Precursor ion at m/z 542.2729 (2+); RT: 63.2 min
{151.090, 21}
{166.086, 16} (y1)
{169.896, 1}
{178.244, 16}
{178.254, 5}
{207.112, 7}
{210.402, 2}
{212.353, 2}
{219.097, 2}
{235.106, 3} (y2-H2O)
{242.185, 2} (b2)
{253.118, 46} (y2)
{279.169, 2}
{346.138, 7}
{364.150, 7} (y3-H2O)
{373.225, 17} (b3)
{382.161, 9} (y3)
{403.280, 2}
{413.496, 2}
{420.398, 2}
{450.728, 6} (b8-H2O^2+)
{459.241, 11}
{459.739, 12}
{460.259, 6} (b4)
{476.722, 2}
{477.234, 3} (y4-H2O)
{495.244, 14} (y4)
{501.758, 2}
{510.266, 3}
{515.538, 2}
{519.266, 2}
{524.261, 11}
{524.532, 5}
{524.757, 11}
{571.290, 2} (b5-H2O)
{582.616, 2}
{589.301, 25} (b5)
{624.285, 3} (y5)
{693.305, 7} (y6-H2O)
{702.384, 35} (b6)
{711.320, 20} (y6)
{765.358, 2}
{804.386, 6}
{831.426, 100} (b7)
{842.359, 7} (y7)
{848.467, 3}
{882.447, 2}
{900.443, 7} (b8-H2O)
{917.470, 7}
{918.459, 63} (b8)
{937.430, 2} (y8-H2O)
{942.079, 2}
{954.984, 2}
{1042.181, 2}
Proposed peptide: KLMSELESF (0.99)
Molecular formula: C48H78N10O16S
Error: -0.5 ppm
Intensity explained: 72%
Cleavages seen: 7 of 8
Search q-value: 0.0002

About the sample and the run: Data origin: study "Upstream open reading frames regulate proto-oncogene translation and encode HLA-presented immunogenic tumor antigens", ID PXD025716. Organism(s): Homo sapiens. Measurement was carried out with no protease digestion. Fragmentation used: CID.